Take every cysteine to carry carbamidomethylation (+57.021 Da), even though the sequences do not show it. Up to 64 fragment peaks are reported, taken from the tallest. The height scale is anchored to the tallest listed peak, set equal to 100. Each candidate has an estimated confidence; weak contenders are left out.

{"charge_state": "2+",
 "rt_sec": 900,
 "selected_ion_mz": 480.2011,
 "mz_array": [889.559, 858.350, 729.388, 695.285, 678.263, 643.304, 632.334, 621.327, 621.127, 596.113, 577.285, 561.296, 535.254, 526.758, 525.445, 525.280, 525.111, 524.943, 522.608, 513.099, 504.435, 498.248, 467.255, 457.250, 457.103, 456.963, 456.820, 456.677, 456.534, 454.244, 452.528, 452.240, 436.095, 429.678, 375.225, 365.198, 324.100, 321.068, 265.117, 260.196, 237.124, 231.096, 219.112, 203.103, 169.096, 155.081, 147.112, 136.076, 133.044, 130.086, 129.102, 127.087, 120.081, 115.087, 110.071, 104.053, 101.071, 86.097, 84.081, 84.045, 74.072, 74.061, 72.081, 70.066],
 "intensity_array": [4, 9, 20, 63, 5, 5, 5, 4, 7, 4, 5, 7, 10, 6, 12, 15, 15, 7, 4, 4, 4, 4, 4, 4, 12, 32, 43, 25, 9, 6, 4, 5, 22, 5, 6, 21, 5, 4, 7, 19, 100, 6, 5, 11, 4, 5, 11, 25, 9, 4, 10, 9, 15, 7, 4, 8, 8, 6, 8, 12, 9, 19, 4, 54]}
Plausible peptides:
* TYCCDLK (high, 99%)
Molecular formula: C39H62N10O14S2
Theoretical neutral mass: 958.3888 Da
Precursor mass error: -1.2 ppm
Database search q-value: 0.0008
Ions assigned: y1 (147.11); y2 (260.20); y3 (375.23); y4 (535.25); y5 (695.29); y6 (858.35); y6(2+) (429.68); b2 (265.12); y1-H2O (129.10); y1-NH3 (130.09); y5-NH3 (678.26); a1 (74.06); a2 (237.12); int(CCD) (436.10); immonium K-NH3 (84.08); immonium L/I (86.10); immonium C(cam) (133.04); immonium Y (136.08)

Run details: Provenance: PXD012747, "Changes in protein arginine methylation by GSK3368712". This one is from Homo sapiens. Protein digestion was performed with trypsin. Precursor fragmentation: HCD.